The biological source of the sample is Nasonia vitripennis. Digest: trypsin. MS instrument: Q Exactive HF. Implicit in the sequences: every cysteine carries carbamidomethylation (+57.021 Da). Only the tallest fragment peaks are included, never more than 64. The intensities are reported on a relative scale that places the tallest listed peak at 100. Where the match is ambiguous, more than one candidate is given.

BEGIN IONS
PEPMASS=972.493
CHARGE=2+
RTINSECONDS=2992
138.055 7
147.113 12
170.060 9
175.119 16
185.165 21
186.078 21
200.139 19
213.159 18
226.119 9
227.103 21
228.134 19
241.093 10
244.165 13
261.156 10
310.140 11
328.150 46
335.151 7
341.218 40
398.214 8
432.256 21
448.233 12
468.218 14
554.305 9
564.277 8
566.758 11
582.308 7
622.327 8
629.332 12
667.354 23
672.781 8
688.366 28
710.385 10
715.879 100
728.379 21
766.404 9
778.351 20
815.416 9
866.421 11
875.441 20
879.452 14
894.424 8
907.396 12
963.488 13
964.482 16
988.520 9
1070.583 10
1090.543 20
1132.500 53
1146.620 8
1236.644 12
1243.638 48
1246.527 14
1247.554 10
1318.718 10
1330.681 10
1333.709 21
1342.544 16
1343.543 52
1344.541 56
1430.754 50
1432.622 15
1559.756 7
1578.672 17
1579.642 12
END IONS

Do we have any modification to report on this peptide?
The answer is no.

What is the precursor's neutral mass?
Multiplying (m/z − 1.00728) by 2 gives a neutral mass of 1942.971 Da.

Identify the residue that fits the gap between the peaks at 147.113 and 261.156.
That is a gap of 114.043, so it matches asparagine (N) (residue mass 114.043).

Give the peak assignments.
147.11	y1
261.16	y2
398.21	y3
554.31	y5
728.38	y7
875.44	y8
988.52	y9
1243.64	y12
622.33	y12^2
1330.68	y13
1559.76	y15
866.42	y17^2
213.16	b2
185.17	a2
963.49	prec-H2O^2

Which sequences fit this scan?
VIATDNSPSALFSSGVHNK
Assignment confidence: secure
Also possible: none in contention

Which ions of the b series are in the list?
b2.

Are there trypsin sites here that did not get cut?
Count: 0.